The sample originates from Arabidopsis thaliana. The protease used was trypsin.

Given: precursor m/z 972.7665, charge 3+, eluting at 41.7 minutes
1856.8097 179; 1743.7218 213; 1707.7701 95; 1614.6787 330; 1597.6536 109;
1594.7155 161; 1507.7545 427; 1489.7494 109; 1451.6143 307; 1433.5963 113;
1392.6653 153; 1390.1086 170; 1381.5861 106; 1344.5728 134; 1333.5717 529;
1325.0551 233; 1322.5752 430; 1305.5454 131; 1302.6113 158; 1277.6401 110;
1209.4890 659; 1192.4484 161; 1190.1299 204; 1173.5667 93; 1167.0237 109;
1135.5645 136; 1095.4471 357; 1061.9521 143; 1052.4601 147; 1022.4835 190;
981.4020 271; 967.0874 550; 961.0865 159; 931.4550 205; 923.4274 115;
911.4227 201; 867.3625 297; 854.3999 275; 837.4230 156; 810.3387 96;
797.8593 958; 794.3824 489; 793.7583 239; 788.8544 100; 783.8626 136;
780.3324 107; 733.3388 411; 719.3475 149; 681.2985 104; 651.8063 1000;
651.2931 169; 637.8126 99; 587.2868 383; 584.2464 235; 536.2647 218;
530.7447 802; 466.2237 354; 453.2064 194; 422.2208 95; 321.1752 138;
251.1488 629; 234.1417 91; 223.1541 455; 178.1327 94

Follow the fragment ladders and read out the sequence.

The 3+ precursor ion, m/z 972.7665, has neutral mass 2915.278 Da.

y series, reading in from the C-terminus, initial value water plus a proton (19.018):
y2 234.1417: +215.1239 = possibly K + S
y3 321.1752: +87.0335 = S
y4 422.2208: +101.0456 = T
y5 536.2647: +114.0439 = N
y6 651.2931: +115.0284 = D
y7 780.3324: +129.0393 = E
y8 867.3625: +87.0301 = S
y9 981.4020: +114.0395 = N
y10 1095.4471: +114.0451 = N
y11 1209.4890: +114.0419 = N
y12 1322.5752: +113.0862 = L/I
y13 1451.6143: +129.0391 = E
y14 1614.6787: +163.0644 = Y
y15 1743.7218: +129.0431 = E
y16 1856.8097: +113.0879 = L/I
Delta (MH+ - last y): 1059.48 = a gap (residues unknown)

In the b series, reading runs from the N-terminus and begins at a proton (1.007):
b2 251.1488: +250.1415 = possibly H + L/I
b4 453.2064: +202.0576 = possibly A + M, or C + V, or D + S
b5 584.2464: +131.0400 = M
b6 681.2985: +97.0521 = P
b7 794.3824: +113.0839 = L/I
b 1173.5667: +379.1843 = a gap (residues unknown)
b 1302.6113: +129.0446 = E
b 1594.7155: +292.1042 = possibly E + Y

Between the cleavages of b 794.3824 and y 1856.8097, by the precursor mass: 266.10 = possibly E + H

That gives <250.1415><202.0576>MPL<266.10>LEYELNNNSEDNTS<215.1239>; these steps do not settle the rest. Read L as L or I.

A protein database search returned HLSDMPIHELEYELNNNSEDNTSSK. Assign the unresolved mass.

250.1415: HL, 250.143 by calculation
202.0576: SD, 202.059 by calculation
266.10: HE, 266.102 by calculation
215.1239: SK, 215.127 by calculation
Peptide mass: 2915.288 Da (calculated).

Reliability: near certain, 99%
Labelled peaks:
223.1541 a2
234.1417 y2
251.1488 b2
321.1752 y3
422.2208 y4
453.2064 b4
466.2237 b8^2
530.7447 b9^2
536.2647 y5
584.2464 b5
587.2868 b10^2
651.2931 y6
651.8063 b11^2
681.2985 b6
733.3388 b12^2
780.3324 y7
788.8544 b13-H2O^2
794.3824 b7
797.8593 b13^2
854.3999 b14^2
867.3625 y8
911.4227 b15^2
967.0874 p-NH3^3
981.4020 y9
1061.9521 y18^2
1095.4471 y10
1167.0237 y20^2
1173.5667 b10
1209.4890 y11
1302.6113 b11
1305.5454 y12-NH3
1322.5752 y12
1325.0551 y23-NH3^2
1333.5717 y23^2
1390.1086 y24^2
1433.5963 y13-H2O
1451.6143 y13
1594.7155 b13
1597.6536 y14-NH3
1614.6787 y14
1743.7218 y15
1856.8097 y16
Further peaks fit a co-eluting peptide: QGSPALDAALGFGEDDVRK (2+), giving y9 1022.4835, y10 1135.5645, y12 1277.6401, y13 1392.6653